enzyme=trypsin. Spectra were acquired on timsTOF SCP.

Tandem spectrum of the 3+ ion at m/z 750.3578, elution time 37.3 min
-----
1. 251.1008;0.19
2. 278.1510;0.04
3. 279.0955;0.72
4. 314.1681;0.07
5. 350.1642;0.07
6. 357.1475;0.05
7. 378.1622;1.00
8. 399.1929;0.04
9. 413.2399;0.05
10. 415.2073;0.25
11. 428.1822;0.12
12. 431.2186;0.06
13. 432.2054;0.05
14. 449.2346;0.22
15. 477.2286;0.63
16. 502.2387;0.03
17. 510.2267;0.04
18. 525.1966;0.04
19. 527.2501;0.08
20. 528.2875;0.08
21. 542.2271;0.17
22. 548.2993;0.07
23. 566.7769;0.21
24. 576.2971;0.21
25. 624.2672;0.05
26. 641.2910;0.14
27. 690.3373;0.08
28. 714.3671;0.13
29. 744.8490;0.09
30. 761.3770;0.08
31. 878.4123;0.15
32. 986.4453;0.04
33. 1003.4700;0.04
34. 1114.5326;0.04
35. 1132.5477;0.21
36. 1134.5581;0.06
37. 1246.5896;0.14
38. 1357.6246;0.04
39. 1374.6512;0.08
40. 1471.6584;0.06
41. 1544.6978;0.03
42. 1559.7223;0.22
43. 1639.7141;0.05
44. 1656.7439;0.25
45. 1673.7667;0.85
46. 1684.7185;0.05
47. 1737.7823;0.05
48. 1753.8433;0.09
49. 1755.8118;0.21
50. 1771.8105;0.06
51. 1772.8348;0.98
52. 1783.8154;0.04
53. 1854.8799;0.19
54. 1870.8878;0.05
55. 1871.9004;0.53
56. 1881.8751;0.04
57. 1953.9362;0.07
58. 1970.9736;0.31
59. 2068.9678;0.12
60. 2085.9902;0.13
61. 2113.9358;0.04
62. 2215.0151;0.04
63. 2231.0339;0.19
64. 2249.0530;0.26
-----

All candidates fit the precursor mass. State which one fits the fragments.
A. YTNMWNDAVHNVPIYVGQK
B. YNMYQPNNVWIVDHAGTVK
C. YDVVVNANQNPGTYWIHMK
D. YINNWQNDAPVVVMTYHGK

It is C, YDVVVNANQNPGTYWIHMK. The number of matched b and y ions is 1 for A, 1 for B, 22 for C and 1 for D.

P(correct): 0.99
Assigned peaks: 278.15 [y2] | 415.21 [y3] | 528.29 [y4] | 714.37 [y5] | 1132.55 [y9] | 566.78 [y9++] | 1246.59 [y10] | 1374.65 [y11] | 744.85 [y12++] | 1559.72 [y13] | 1673.77 [y14] | 1772.83 [y15] | 1871.90 [y16] | 1970.97 [y17] | 2085.99 [y18] | 279.10 [b2] | 378.16 [b3] | 477.23 [b4] | 576.30 [b5] | 690.34 [b6] | 761.38 [b7] | 1003.47 [b9] | 1114.53 [y9-H2O] | 1357.62 [y11-NH3] | 1471.66 [y12-NH3] | 1656.74 [y14-NH3] | 1755.81 [y15-NH3] | 878.41 [y15-NH3++] | 1854.88 [y16-NH3] | 2068.97 [y18-NH3] | 986.45 [b9-NH3] | 251.10 [a2] | 350.16 [a3] | 449.23 [a4] | 548.30 [a5] | 2249.05 [parent] | 314.17 [DVV internal] | 357.15 [NQN internal] | 399.19 [VNAN internal] | 428.18 [NANQ internal]